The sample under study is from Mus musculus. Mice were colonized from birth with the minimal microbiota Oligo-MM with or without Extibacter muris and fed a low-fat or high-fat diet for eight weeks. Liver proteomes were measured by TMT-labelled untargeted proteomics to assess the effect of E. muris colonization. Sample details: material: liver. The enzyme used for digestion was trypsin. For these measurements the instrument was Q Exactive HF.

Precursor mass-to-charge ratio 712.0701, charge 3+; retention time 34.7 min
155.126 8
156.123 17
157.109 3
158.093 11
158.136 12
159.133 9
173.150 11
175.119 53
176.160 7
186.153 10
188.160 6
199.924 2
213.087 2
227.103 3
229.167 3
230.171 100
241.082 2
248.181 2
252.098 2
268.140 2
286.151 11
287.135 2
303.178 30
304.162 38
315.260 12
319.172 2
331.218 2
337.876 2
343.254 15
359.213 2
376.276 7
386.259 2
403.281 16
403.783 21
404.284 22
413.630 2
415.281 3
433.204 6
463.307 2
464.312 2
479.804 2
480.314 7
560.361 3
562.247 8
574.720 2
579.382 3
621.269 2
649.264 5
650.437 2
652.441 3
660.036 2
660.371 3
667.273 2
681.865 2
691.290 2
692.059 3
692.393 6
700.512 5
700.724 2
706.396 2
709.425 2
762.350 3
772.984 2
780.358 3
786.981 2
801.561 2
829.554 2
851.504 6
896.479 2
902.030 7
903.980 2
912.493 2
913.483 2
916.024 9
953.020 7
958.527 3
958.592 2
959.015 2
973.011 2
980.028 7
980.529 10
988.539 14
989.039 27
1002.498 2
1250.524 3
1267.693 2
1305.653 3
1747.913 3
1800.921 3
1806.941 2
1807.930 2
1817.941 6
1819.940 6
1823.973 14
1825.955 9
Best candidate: (+229.16)-LK(+229.16)EEQK(+229.16)EEEER
Confidence in the match: almost certain, 99%
PTMs: a TMT 6/10/11-plex tag on the N-terminus, a TMT 6/10/11-plex tag on K2 and a TMT 6/10/11-plex tag on K6; Elemental formula: C83[13C]12H159N20[15N]3O31; Error: -0.1 ppm; Intensity explained: 43%; Cleavages seen: 9 of 10; Protein match: DDRGK domain-containing protein 1 (Ddrgk1, Q80WW9); Organism: Mus musculus; Precursor neutral mass: 2133.188 Da; Order taken from the database: Q5-K6
Annotation: 157.109 y1-H2O | 158.093 y1-NH3 | 175.119 y1 | 230.171 cleaved tag | 286.151 y2-H2O | 287.135 y2-NH3 | 304.162 y2 | 315.260 a1 | 343.254 b1 | 415.281 b3(2+) | 433.204 y3 | 479.804 b4(2+) | 562.247 y4 | 691.290 y5 | 700.512 b2 | 706.396 prec-NH3(3+) | 786.981 b7(2+) | 801.561 a3 | 829.554 b3 | 851.504 b8(2+) | 896.479 y10(2+) | 916.024 b9(2+) | 958.592 b4 | 1305.653 y8